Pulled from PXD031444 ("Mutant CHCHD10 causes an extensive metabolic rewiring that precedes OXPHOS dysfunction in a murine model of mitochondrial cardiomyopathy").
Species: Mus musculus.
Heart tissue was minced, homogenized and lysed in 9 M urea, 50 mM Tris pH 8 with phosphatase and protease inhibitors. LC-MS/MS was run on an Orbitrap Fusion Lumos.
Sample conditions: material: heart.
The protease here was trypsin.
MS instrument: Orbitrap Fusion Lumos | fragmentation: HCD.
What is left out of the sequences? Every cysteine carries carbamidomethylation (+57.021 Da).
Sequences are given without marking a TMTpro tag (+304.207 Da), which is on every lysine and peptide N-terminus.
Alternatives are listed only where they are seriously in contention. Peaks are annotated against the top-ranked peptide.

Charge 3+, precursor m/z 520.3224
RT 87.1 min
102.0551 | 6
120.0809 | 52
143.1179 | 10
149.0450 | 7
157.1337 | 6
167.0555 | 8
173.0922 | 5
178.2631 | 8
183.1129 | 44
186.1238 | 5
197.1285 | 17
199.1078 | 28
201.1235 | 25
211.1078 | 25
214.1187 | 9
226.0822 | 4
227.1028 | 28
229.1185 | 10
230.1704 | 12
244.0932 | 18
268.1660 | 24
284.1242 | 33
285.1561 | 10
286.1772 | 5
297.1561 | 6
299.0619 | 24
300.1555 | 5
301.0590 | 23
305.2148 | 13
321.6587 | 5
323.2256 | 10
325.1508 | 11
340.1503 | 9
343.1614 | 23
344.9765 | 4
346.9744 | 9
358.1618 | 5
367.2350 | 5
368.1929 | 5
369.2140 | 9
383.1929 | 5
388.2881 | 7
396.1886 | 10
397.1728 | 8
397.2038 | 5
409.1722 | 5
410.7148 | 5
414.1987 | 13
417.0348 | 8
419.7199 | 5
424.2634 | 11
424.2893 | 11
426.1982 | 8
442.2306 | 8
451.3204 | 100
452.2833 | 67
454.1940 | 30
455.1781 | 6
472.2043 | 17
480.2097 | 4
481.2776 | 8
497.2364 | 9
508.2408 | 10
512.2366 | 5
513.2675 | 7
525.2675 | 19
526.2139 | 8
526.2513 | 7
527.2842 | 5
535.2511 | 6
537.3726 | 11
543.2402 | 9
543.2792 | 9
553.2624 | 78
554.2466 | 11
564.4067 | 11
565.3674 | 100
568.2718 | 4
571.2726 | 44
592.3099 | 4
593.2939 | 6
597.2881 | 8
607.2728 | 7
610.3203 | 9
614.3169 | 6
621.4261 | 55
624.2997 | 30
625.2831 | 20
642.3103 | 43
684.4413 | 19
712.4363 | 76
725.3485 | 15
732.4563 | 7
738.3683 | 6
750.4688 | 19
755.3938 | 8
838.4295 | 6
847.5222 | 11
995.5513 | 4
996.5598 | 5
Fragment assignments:
451.3204 y1
564.4067 y2
621.4261 y3
750.4688 y4
847.5222 y5
424.2634 y5²⁺
452.2833 b1
565.3674 b2
712.4363 b3
995.5513 b6
732.4563 y4-H2O
424.2893 a1
537.3726 a2
684.4413 a3
284.1242 int PEG
300.1555 int EGI
102.0551 imm. E
120.0809 imm. F
305.2148 intact tag
996.5598 b6 13C
Candidate: FLFPEGIK
Reliability: 99%
Modifications: only the fixed ones
Chemical formula: C64[13C]14H121N11[15N]4O17
Theoretical neutral mass: 1557.9416 Da
Precursor mass error: +2.4 ppm
Share of listed intensity explained: 38%
Backbone bonds with an ion: 7 of 7
Residues whose order the peaks leave open: none